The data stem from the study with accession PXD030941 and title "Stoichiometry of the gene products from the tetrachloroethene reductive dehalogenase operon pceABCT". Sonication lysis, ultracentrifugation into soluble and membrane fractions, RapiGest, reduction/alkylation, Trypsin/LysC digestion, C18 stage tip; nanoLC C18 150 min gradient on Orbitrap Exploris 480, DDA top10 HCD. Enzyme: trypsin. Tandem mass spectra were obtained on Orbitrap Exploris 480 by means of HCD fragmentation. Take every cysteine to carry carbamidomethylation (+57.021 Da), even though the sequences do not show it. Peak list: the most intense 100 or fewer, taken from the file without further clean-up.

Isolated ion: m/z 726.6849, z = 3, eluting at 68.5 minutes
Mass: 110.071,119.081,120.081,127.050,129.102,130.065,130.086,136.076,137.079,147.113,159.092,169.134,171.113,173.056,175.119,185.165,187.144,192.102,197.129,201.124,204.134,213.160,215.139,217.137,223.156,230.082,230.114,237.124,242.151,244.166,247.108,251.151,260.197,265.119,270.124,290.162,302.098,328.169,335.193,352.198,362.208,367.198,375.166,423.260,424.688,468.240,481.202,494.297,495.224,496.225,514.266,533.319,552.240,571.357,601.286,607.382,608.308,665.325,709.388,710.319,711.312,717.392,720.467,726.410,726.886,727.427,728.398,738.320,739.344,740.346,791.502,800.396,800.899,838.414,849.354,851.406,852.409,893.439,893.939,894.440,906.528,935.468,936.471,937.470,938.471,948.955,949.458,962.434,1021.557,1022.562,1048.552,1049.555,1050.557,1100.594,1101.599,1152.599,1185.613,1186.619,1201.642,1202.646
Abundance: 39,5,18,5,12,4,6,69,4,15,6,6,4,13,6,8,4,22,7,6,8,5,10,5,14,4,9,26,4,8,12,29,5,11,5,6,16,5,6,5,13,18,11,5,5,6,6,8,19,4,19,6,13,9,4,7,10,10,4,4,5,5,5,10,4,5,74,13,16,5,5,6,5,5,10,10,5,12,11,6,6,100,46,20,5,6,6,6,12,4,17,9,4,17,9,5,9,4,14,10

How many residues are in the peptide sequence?
The peptide is 18 residues long.

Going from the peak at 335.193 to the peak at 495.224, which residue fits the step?
Observed 160.031, residue mass 160.031, matched to cysteine (C) with carbamidomethylation.

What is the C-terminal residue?
Lysine (K).

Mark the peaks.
[(147.11, "y1+"), (335.19, "y3+"), (495.22, "y4+"), (608.31, "y5+"), (739.34, "y6+"), (838.41, "y7+"), (935.47, "y8+"), (468.24, "y8++"), (1048.55, "y9+"), (1185.61, "y10+"), (800.40, "y14++"), (893.44, "y15++"), (265.12, "b2+"), (129.10, "y1-H2O+"), (130.09, "y1-NH3+"), (948.96, "y16-NH3++"), (247.11, "b2-H2O+"), (375.17, "b3-H2O+"), (237.12, "a2+"), (302.10, "internal-ADD"), (328.17, "internal-PVM"), (481.20, "internal-DDLH"), (601.29, "internal-PVMIC"), (110.07, "H immonium"), (136.08, "Y immonium"), (159.09, "W immonium"), (137.08, "Y immonium iso1"), (496.23, "y4+ iso1"), (740.35, "y6+ iso1"), (800.90, "y14++ iso1"), (893.94, "y15++ iso1"), (894.44, "y15++ iso2"), (936.47, "y8+ iso1"), (937.47, "y8+ iso2"), (938.47, "y8+ iso3"), (949.46, "y16-NH3++ iso1"), (1049.56, "y9+ iso1"), (1050.56, "y9+ iso2"), (1186.62, "y10+ iso1")]

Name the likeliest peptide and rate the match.
YTQWADDLHIPVMICSTK [99%]

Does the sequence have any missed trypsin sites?
Missed cleavages: none.

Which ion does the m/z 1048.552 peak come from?
m/z 1048.552 represents y9+, namely the last 9 residues (IPVMICSTK), charge 1+.

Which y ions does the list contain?
y1, y3, y4, y5, y6, y7, y8, y9, y10, y14 and y15.